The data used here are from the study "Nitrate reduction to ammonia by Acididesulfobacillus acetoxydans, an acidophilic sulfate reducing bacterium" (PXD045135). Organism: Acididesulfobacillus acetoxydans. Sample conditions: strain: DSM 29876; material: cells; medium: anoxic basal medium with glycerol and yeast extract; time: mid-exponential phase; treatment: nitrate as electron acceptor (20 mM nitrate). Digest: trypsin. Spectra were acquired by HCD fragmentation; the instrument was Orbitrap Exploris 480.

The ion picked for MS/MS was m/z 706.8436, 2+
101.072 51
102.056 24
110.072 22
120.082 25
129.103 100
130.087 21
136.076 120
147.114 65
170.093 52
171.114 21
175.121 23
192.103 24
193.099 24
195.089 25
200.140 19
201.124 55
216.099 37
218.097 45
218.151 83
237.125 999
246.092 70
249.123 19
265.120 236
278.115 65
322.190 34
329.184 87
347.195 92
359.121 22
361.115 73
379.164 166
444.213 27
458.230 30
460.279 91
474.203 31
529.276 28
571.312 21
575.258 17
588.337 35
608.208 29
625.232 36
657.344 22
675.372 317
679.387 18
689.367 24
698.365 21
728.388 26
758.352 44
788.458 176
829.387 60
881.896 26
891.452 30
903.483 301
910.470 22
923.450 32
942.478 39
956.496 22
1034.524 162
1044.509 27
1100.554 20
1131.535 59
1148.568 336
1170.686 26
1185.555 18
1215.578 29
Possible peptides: {"TYNMDISQIEAK": "firm"}
PTMs: none
Molecular formula: C60H97N15O22S
Theoretical neutral mass: 1411.6653 Da
Bond coverage: 10 of 11
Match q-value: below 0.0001
Source protein: DegT/DnrJ/EryC1/StrS aminotransferase family (DEACI_2080, A0A8S0W5I1)
Organism: Acididesulfobacillus acetoxydans
Residues whose order the peaks leave open: T1-Y2
Annotation:
101.072 51 imm Q
102.056 24 imm E
110.072 22 none
120.082 25 none
129.103 100 y1-H2O
130.087 21 y1-NH3
136.076 120 imm Y
147.114 65 y1
170.093 52 none
171.114 21 none
175.121 23 none
192.103 24 none
193.099 24 none
195.089 25 none
200.140 19 y2-H2O
201.124 55 y2-NH3
216.099 37 internal SQ
218.097 45 internal NM-CO
218.151 83 y2
237.125 999 a2
246.092 70 internal NM
249.123 19 none
265.120 236 b2
278.115 65 internal YN
322.190 34 none
329.184 87 y3-H2O
347.195 92 y3
359.121 22 none
361.115 73 none
379.164 166 b3
444.213 27 internal DISQ
458.230 30 internal SQIE
460.279 91 y4
474.203 31 internal NMDI
529.276 28 none
571.312 21 y5-NH3
575.258 17 none
588.337 35 y5
608.208 29 b5-NH3
625.232 36 b5
657.344 22 none
675.372 317 y6
679.387 18 none
689.367 24 none
698.365 21 none
728.388 26 none
758.352 44 none
788.458 176 y7
829.387 60 none
881.896 26 none
891.452 30 none
903.483 301 y8
910.470 22 none
923.450 32 none
942.478 39 none
956.496 22 none
1034.524 162 y9
1044.509 27 none
1100.554 20 none
1131.535 59 y10-NH3
1148.568 336 y10
1170.686 26 none
1185.555 18 none
1215.578 29 none
Likely co-fragmented peptide: TPDGTLAYTGDFR [z=2] - y1 175.121, y2 322.190, y6 758.352, y7 829.387, y8 942.478, y11 1215.578